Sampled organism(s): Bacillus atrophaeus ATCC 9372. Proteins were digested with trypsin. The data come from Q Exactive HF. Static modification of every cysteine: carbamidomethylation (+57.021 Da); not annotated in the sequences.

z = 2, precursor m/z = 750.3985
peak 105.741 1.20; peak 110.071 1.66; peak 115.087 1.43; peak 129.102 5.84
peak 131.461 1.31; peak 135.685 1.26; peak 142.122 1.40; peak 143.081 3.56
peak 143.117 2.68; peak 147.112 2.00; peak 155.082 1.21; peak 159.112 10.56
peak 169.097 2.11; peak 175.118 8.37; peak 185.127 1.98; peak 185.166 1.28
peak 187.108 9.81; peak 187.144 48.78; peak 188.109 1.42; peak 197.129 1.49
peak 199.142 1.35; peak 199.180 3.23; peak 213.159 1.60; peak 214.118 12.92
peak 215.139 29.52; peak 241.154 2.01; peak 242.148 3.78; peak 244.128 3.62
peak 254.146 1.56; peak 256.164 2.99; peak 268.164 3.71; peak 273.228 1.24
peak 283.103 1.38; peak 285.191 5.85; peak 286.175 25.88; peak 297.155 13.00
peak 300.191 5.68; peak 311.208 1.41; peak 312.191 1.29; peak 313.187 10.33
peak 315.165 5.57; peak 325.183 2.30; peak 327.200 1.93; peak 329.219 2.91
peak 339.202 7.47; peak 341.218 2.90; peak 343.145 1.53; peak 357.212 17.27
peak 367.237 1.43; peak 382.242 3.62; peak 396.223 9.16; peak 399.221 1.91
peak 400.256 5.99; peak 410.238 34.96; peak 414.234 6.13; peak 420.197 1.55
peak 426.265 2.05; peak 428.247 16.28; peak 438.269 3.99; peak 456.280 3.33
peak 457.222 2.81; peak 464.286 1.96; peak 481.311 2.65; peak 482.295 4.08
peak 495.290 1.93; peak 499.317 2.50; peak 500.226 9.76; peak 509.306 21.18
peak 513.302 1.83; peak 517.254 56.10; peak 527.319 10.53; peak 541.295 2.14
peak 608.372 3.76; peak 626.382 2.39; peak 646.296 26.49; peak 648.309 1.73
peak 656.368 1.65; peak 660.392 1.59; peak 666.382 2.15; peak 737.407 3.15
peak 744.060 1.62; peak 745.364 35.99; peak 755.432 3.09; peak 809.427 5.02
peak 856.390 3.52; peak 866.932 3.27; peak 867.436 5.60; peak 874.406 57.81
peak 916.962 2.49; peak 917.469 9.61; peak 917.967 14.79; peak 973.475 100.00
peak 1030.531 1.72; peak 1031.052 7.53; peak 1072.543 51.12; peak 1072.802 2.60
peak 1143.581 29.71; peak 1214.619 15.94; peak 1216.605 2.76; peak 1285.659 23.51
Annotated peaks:
115.087: int(AA-28)
143.081: int(AA)
155.082: int(PG)
175.118: y_1
185.127: int(IA)
187.144: a_2
197.129: b_2-18
199.142: int(VV)
214.118: int(AAA)
215.139: b_2
242.148: int(AAV)
256.164: int(IAA)
268.164: b_3-18
286.175: b_3
313.187: int(AAAV)
327.200: int(IAAA)
329.219: a_4
339.202: b_4-18
341.218: int(AAVV)
343.145: int(PGGM)
357.212: b_4
399.221: int(AVVE)
400.256: a_5
410.238: b_5-18
420.197: y_4
428.247: b_5
500.226: y_5-17
509.306: b_6-18
517.254: y_5
527.319: b_6
608.372: b_7-18
626.382: b_7
646.296: y_6
745.364: y_7
755.432: b_8
856.390: y_8-18
874.406: y_8
973.475: y_9
1072.543: y_10
1143.581: y_11
1214.619: y_12
1285.659: y_13
Proposed sequence: TIAAAVVEVEPGGMR
Assignment confidence: 0.99
Modified residues: none
Calculated monoisotopic mass: 1498.7814 Da
Intensity explained: 77%
Bonds covered: 11 of 14
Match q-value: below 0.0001
Protein match: OxdC1 (BATR1942_09125, A0ABM5LXZ9)
Position in protein: 262-276
Organism: Bacillus atrophaeus